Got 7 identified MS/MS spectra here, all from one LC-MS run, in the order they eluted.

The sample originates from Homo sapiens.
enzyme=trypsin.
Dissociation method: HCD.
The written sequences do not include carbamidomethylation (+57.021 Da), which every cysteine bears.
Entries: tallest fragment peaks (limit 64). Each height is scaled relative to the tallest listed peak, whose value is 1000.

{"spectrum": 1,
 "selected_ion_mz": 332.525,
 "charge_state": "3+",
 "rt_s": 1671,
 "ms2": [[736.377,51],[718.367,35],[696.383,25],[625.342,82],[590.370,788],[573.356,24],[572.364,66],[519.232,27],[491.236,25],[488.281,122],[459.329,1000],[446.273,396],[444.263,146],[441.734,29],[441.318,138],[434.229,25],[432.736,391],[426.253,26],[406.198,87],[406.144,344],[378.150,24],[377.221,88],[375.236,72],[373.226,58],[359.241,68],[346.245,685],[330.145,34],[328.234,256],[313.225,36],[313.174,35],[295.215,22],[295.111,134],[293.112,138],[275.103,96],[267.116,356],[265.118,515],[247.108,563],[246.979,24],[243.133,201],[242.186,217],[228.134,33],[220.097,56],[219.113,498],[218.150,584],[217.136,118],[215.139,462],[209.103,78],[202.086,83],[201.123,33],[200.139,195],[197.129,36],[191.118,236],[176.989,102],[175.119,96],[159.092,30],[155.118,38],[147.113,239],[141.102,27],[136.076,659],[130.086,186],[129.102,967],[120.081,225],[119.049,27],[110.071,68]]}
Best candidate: IEYMIKAK 99%
Elemental formula: C46H78N10O12S | Order taken from the database: I1-E2
Fragment ions: y1-H2O (129.102); y1-NH3 (130.086); Y immonium (136.076); y1 (147.113); y2-H2O (200.139); y2-NH3 (201.123); a2 (215.139); y2 (218.150); int. IK (242.186); b2 (243.133); int. EY-CO (265.118); int. YM-CO (267.116); int. EY-H2O (275.103); int. EY (293.112); int. YM (295.111); int. IKA (313.225); y3-H2O (328.234); y3 (346.245); int. MIK (373.226); y6++ (377.221); b3 (406.198); y7-H2O++ (432.736); y4-H2O (441.318); int. MIKA (444.263); y4 (459.329); b4-H2O (519.232); y5 (590.370)

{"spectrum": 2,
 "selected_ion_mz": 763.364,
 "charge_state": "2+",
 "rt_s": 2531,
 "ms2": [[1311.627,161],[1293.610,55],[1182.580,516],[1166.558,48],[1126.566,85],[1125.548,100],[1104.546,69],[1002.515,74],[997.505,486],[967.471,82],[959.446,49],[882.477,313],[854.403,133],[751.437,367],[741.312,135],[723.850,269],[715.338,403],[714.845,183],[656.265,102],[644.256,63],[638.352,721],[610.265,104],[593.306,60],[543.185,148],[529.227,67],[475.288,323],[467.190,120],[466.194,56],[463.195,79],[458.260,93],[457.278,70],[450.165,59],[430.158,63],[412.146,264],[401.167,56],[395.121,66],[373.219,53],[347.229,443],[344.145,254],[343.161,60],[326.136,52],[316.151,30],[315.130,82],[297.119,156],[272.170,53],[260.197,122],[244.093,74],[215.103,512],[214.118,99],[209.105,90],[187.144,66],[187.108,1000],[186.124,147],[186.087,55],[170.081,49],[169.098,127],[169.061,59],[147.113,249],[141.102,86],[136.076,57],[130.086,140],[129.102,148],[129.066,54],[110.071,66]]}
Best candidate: N[+0.9840]VEGQDMLYQSLK 99%
Elemental formula: C65H104N16O24S | Order taken from the database: N1-V2
Fragment ions: y1-H2O (129.102); y1-NH3 (130.086); Y immonium (136.076); y1 (147.113); int. GQ (186.087); a2 (187.108); b2 (215.103); int. QD (244.093); y2 (260.197); int. EGQ-H2O (297.119); int. EGQ (315.130); a3 (316.151); b3-H2O (326.136); b3 (344.145); y3 (347.229); b4 (401.167); int. EGQD (430.158); y4-H2O (457.278); y4-NH3 (458.260); y4 (475.288); b5 (529.227); y5 (638.352); b6 (644.256); y6 (751.437); y7 (882.477); y8 (997.505); y10 (1182.580); y11-H2O (1293.610); y11 (1311.627)

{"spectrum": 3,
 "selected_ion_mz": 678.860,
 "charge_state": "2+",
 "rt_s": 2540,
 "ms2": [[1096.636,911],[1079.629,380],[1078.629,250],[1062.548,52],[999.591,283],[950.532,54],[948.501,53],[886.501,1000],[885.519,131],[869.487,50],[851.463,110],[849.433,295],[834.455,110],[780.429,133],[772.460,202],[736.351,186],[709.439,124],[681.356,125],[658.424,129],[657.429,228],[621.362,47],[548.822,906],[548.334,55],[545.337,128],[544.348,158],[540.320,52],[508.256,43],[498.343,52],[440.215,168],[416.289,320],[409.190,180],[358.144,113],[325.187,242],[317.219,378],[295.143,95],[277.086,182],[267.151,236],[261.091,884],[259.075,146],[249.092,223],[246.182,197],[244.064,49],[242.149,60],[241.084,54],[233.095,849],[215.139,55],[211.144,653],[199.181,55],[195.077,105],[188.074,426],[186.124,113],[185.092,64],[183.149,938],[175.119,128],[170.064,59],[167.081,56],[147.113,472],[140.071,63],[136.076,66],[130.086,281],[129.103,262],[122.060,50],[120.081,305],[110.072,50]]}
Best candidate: MEPLNN[+0.9840]LQVAVK 90% / MEPLNNLQ[+0.9840]VAVK 5%
Elemental formula: C59H101N15O19S | Order taken from the database: M1-E2
Fragment ions for the first candidate: y1-H2O (129.103); y1-NH3 (130.086); y1 (147.113); int. PL-CO (183.149); int. PL (211.144); a2 (233.095); int. LQ (242.149); y2 (246.182); b2 (261.091); y3 (317.219); int. PLN (325.187); b3 (358.144); y4 (416.289); int. PLNN[+0.9840] (440.215); y5 (544.348); y10++ (548.822); y6 (657.429); int. PLNN[+0.9840]LQ (681.356); y7 (772.460); y8 (886.501); y9 (999.591); y10 (1096.636)

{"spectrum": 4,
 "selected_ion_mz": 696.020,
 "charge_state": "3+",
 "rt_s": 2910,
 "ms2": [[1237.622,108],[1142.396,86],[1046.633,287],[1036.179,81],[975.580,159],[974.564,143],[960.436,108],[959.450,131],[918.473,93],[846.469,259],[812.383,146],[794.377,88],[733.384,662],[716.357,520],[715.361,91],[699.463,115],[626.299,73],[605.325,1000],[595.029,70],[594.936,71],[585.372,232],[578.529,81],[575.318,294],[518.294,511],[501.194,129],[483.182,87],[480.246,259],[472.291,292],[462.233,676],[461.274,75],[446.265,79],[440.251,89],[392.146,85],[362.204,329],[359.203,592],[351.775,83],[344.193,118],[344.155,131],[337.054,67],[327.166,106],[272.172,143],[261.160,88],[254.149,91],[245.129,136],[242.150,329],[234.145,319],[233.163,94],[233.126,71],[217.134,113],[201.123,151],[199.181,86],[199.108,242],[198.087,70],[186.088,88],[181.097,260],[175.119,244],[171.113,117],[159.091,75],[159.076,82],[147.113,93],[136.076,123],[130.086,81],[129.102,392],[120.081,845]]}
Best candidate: [-17.0265]-QGLPTLQQDEFLQSGVQSK 99%
Elemental formula: C91H144N24O32 | Order taken from the database: Q1-T5, L6-F11
Fragment ions: F immonium (120.081); y1-H2O (129.102); y1-NH3 (130.086); y1 (147.113); int. GL (171.113); int. PT-H2O (181.097); int. PT (199.108); int. FL-CO (233.163); y2 (234.145); int. LQ (242.150); a3 (254.149); int. FL (261.160); y3-H2O (344.193); y3 (362.204); int. DEF (392.146); int. PTLQ (440.251); y4 (461.274); b5-H2O (462.233); b5 (480.246); int. QQDE (501.194); y5 (518.294); b6-H2O (575.318); y6 (605.325); y7-NH3 (716.357); y7 (733.384); y8 (846.469)

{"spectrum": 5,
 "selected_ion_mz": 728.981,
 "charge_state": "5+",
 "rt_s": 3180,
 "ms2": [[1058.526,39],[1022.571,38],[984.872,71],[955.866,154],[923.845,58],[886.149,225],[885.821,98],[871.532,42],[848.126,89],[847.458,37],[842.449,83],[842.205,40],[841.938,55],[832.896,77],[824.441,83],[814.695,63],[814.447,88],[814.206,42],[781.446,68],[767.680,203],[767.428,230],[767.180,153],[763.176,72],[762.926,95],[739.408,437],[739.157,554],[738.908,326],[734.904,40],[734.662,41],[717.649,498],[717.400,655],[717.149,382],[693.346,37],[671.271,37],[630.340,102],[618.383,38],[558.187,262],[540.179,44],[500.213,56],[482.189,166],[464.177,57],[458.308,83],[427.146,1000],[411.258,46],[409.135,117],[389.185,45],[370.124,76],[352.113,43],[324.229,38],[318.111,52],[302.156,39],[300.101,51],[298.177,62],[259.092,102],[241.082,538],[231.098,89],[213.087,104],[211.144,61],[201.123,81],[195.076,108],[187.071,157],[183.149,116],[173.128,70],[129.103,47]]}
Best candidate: EEEGMLSPILAHGGVRFMWIKHNNLYLVATSK 90%
Elemental formula: C165H258N44O45S2 | Order taken from the database: E3-M5, P8-I9, H12-K21, H22-L25, L27-K32
Fragment ions: y1-H2O (129.103); a2 (231.098); b2-H2O (241.082); b2 (259.092); int. LSP (298.177); int. EGM-H2O (300.101); int. GML (302.156); int. EGM (318.111); int. PIL (324.229); b3-H2O (370.124); int. GMLS (389.185); int. LSPI (411.258); b4-H2O (427.146); b5-H2O (558.187); y6 (618.383); y11++ (630.340); b6-H2O (671.271); y7 (781.446); y21+++ (824.441); y22+++ (848.126); y23+++ (885.821); y23+++ iso1 (886.149); y25+++ (955.866); y26+++ (984.872); y27+++ (1022.571)

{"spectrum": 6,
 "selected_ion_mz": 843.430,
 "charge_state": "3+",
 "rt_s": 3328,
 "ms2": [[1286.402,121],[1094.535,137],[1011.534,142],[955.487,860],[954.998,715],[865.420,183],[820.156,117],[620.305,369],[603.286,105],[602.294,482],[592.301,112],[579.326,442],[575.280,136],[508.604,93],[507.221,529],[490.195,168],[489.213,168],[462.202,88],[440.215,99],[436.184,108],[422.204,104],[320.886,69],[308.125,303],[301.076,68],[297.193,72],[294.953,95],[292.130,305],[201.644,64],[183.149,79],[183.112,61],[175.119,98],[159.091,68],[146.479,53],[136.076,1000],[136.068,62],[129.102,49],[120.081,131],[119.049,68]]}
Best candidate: SGYQALPWVRYITQNGDYQLR 90%
Elemental formula: C115H170N32O33 | Order taken from the database: S1-Y3, P7-I12, T13-Q14, N15-D17, Y18-L20
Fragment ions: Y immonium (136.076); W immonium (159.091); y1 (175.119); int. YQ (292.130); b3 (308.125); b4 (436.184); b5-H2O (489.213); b5-NH3 (490.195); b5 (507.221); y4 (579.326); b6-H2O (602.294); b6 (620.305); y7 (865.420); y15++ (954.998); y16++ (1011.534); y9 (1094.535)

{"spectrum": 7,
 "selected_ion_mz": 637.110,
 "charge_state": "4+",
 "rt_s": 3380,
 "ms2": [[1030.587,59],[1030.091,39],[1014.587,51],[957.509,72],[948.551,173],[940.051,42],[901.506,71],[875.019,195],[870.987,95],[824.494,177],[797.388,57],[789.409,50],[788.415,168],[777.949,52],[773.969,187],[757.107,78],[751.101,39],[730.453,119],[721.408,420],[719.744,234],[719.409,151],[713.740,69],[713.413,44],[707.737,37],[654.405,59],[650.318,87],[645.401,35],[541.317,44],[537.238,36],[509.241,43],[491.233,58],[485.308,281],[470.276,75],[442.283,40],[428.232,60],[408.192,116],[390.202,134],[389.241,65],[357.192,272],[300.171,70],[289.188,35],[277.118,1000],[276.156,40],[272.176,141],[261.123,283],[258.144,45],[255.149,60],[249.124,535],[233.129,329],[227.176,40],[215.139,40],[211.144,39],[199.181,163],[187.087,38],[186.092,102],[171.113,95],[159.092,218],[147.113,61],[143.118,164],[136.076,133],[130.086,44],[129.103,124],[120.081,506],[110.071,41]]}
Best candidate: FEIPYFTTSGIQVRYLKIIEK 90%
Elemental formula: C122H189N27O32 | Order taken from the database: F1-E2, G10-I11, Q12-I18
Fragment ions: F immonium (120.081); y1-H2O (129.103); y1-NH3 (130.086); Y immonium (136.076); int. GI-CO (143.118); y1 (147.113); int. GI (171.113); int. II-CO (199.181); int. IP (211.144); int. II (227.176); int. PY-CO (233.129); a2 (249.124); y2-H2O (258.144); int. PY (261.123); y2 (276.156); b2 (277.118); y3 (389.241); b3 (390.202); int. PYF (408.192); int. PYFT (509.241); y10++ (645.401); b5 (650.318); y18+++ (719.409); y18+++ iso1 (719.744); y12++ (730.453); y19+++ (757.107); y13++ (773.969); b6 (797.388); y14++ (824.494); y15++ (875.019); y16++ (948.551); y17++ (1030.091); y17++ iso1 (1030.587)